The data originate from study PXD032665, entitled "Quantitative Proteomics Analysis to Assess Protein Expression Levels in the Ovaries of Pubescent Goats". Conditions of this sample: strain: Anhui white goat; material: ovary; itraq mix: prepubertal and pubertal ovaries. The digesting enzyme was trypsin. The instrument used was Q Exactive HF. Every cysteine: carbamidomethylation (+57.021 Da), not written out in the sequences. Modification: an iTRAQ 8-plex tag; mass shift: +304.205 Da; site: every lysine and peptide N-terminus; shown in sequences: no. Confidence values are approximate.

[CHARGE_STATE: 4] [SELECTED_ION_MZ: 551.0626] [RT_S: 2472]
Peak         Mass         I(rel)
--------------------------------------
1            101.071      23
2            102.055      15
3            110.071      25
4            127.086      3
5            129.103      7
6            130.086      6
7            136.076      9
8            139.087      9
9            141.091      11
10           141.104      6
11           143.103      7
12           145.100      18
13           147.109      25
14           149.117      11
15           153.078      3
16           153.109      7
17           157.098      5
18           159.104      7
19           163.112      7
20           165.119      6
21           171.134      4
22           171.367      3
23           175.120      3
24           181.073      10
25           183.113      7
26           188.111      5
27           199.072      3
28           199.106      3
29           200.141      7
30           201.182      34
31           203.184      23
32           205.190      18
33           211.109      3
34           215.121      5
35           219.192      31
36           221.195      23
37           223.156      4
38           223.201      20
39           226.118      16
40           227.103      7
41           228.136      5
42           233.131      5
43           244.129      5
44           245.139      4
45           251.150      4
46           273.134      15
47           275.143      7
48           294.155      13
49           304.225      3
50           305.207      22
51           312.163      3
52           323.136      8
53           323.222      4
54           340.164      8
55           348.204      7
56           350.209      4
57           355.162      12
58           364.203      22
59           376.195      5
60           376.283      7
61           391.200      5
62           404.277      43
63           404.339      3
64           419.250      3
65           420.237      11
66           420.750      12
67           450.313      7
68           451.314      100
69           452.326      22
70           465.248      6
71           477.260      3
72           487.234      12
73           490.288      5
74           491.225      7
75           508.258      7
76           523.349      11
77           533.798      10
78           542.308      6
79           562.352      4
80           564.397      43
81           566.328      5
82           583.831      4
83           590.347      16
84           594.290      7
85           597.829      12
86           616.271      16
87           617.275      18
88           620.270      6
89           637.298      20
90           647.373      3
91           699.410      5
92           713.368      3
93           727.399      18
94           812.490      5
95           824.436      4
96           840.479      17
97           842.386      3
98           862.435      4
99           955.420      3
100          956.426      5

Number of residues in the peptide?
Number of residues: 14.

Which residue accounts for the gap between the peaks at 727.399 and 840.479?
Gap of 113.080 observed, consistent with residue mass 113.084 for leucine or isoleucine (L/I).

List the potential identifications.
{"N[Deamidated]GLHLPEQVQSEIK": "99%"}

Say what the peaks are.
451.31  y1
564.40  y2
420.24  b1
477.26  b2
590.35  b3
727.40  b4
364.20  b4++
840.48  b5
420.75  b5++
533.80  b7++
597.83  b8++
562.35  a3
699.41  a4
812.49  a5
348.20  int HLP
355.16  int PEQ
101.07  immonium Q
102.06  immonium E
110.07  immonium H

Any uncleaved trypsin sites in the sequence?
It has none.

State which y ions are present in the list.
y1 and y2.

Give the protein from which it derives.
Neurolysin, mitochondrial (NLN, A0A452FYR5), residues 177 to 190.

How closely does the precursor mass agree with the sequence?
The computed m/z is 551.0651; the error is therefore -4.5 ppm.